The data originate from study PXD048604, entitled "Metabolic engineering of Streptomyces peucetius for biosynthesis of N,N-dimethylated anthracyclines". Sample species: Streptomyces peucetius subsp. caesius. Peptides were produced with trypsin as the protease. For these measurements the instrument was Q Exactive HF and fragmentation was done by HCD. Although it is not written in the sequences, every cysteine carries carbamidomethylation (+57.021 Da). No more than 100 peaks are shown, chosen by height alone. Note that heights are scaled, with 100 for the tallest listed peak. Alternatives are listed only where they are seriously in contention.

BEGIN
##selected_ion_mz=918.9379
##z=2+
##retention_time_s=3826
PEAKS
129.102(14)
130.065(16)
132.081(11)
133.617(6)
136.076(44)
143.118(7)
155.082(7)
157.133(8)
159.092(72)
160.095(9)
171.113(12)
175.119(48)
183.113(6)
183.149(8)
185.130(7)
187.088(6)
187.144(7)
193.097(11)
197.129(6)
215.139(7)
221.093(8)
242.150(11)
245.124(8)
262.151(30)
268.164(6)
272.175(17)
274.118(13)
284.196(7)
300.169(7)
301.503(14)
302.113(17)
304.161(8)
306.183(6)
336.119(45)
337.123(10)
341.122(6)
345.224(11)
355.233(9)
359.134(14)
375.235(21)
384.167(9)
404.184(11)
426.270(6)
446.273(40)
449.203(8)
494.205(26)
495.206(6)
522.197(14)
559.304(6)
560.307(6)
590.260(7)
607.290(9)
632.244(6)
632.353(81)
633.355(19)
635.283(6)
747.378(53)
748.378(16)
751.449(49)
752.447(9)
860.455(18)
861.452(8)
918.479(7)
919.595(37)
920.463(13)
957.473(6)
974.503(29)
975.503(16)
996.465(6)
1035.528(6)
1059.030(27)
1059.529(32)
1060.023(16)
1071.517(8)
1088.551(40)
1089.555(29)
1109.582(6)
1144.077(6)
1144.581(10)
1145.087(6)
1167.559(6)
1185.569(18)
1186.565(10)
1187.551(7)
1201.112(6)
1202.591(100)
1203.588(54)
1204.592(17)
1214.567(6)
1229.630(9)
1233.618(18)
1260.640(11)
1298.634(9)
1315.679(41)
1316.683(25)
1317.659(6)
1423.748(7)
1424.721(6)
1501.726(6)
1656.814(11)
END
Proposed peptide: YGDWLNNNIDWALSR
Conf.: almost certain
Modifications: none | Chemical formula: C83H117N23O25 | Precursor error: +1.2 ppm | Intensity explained: 65% | Bonds covered: 13 of 14 | From protein: Isoleucine--tRNA ligase (ileS, A0ABY6I3Z1) | Observed mass: 1835.861 Da | Residues the ladder does not order: Y1-G2
Ion assignments: 175.119: y1; 262.151: y2; 375.235: y3; 446.273: y4; 632.353: y5; 747.378: y6; 860.455: y7; 974.503: y8; 1088.551: y9; 1202.591: y10; 1315.679: y11; 221.093: b2; 336.119: b3; 522.197: b4; 635.283: b5; 245.124: y2-17; 957.473: y8-17; 1071.517: y9-17; 1185.569: y10-17; 193.097: a2; 494.205: a4; 607.290: a5; 157.133: int AL-28; 185.130: int AL; 272.175: int WL-28; 274.118: int DW-28; 300.169: int WL; 302.113: int DW; 359.134: int GDW; 136.076: immonium Y; 159.092: immonium W; 160.095: immonium W isotope; 337.123: b3 isotope; 495.206: a4 isotope; 633.355: y5 isotope; 748.378: y6 isotope; 861.452: y7 isotope; 975.503: y8 isotope; 1089.555: y9 isotope; 1186.565: y10-17 isotope; 1203.588: y10 isotope; 1204.592: y10 2nd isotope; 1316.683: y11 isotope